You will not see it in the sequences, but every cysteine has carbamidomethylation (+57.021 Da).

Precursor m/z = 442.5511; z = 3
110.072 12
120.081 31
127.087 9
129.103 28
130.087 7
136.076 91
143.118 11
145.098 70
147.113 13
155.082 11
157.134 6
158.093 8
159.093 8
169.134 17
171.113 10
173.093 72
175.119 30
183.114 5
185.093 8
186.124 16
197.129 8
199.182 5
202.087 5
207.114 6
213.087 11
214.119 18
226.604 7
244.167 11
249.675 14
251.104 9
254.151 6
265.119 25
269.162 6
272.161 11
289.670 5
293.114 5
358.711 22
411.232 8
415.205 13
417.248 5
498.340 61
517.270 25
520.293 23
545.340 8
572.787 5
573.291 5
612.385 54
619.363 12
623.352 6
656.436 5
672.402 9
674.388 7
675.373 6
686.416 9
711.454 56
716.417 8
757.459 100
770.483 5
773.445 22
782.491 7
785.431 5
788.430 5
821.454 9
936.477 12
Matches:
  YEPDFEKLER 98%
Elemental formula: C60H88N14O20; Calculated monoisotopic mass: 1324.6299 Da; Precursor mass error: +1.2 ppm; Intensity explained: 24%; Observed mass: 1324.631 Da; Termini: one end was not made by the enzyme; Stretches of unproven order: Y1-E2, L8-E9
Annotation:
m/z 175.119: y1 +R
m/z 417.248: y3 +LE
m/z 545.340: y4 +K
m/z 674.388: y5 +E
m/z 821.454: y6 +F
m/z 411.232: y6++
m/z 936.477: y7 +D
m/z 517.270: y8++ +P
m/z 293.114: b2 +YE
m/z 158.093: y1-NH3
m/z 572.787: y9-H2O++
m/z 265.119: a2
m/z 120.081: imm(F)
m/z 136.076: imm(Y)
m/z 573.291: y9-H2O++ isotope

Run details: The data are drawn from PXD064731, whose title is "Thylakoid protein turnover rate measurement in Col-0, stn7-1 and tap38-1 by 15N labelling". The specimen is from Arabidopsis thaliana. The sample: strain: Col-0; genotype: wild type; treatment: 15N metabolic labelling. The protease used was trypsin. The mass spectrometer used was Orbitrap Exploris 240, with HCD as the fragmentation method.